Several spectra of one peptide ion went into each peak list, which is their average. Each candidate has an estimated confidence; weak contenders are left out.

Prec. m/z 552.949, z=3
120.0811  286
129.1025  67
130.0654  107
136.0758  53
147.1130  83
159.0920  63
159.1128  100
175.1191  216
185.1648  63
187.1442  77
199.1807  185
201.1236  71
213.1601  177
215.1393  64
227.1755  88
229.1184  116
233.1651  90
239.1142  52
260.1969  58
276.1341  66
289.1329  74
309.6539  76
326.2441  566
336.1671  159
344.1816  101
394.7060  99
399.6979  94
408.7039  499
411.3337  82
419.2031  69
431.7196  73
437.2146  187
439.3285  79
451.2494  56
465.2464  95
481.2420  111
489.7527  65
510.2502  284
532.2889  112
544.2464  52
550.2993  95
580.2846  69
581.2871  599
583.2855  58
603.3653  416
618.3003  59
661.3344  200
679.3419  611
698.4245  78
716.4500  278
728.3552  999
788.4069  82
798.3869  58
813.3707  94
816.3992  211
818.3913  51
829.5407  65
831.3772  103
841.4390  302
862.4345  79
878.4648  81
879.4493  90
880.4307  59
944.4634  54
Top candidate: [Formyl]-GIHTLEHLFAGFMR
Probability: 99%
Chemical formula: C76H113N21O19S
Calculated mass: 1655.8242 Da
Intensity explained: 59%
Cleavages seen: 9 of 13
Source protein: S-ribosylhomocysteine lyase (luxS, P45578)
Location: 52-65
Taxon: Escherichia coli
What each peak is:
m/z 728.3552: y6+
m/z 679.3419: b6+
m/z 581.2871: y5+
m/z 408.7039: b7++
m/z 841.4390: y7+
m/z 120.0811: imm. F
m/z 510.2502: y4+
m/z 175.1191: y1+
m/z 816.3992: b7+
m/z 661.3344: y11++
m/z 437.2146: b4+
m/z 336.1671: b3+
m/z 532.2889: b5-H2O+
m/z 481.2420: y8-NH3++
m/z 344.1816: int. TLE
m/z 550.2993: b5+
m/z 465.2464: b8++
m/z 399.6979: b7-H2O++
m/z 788.4069: a7+
m/z 187.1442: int. TL-CO
m/z 289.1329: y2-NH3+
m/z 419.2031: b4-H2O+
m/z 276.1341: int. FAG
m/z 489.7527: y8++
m/z 215.1393: int. TL
m/z 798.3869: b7-H2O+
m/z 239.1142: int. HT

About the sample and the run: Taxon: Escherichia coli. Fragmentation = HCD.